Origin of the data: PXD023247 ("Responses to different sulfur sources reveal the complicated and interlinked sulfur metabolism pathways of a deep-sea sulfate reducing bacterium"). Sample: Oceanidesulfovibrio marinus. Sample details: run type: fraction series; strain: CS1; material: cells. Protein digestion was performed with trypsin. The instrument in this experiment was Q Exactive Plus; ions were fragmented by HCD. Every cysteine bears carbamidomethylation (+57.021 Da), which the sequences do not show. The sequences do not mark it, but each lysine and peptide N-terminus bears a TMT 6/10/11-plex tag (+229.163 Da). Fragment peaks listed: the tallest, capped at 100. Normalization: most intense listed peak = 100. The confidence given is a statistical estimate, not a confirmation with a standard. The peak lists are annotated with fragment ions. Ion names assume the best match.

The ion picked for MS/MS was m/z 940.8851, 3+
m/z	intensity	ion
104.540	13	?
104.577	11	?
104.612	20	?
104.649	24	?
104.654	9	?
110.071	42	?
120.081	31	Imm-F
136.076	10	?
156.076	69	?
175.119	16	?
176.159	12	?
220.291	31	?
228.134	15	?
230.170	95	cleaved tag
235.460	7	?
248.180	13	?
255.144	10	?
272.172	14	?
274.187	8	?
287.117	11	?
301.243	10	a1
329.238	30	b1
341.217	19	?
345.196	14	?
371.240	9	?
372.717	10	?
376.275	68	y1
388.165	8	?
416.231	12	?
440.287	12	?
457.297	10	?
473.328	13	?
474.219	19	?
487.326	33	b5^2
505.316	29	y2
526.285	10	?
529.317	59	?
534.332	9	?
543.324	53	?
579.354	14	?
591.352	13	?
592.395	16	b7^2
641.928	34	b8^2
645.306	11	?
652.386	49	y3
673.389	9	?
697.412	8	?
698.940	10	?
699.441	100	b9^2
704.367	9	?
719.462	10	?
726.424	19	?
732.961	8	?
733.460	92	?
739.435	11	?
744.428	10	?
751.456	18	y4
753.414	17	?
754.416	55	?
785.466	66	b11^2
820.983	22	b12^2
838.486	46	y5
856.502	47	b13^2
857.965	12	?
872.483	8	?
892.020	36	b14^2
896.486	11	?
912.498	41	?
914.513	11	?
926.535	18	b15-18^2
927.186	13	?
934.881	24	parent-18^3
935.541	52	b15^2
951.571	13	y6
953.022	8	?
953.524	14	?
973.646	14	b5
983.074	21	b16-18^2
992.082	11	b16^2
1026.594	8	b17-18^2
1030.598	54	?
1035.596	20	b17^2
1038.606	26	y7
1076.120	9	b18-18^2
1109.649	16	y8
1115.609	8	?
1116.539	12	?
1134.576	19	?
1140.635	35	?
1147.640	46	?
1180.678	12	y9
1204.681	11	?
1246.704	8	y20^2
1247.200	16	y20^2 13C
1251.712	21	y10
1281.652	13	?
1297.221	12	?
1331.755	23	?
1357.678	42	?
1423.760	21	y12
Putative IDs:
#1 VSSLKPLVDGDAAASLSVFEK: confident
PTMs: only the fixed ones
Calculated monoisotopic mass: 2819.6253 Da
Mass error: +2.9 ppm
Intensity explained: 45%
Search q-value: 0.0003
Precursor neutral mass: 2819.633 Da
Order not shown by the fragments: S2-K5, P6-L7, G10-D11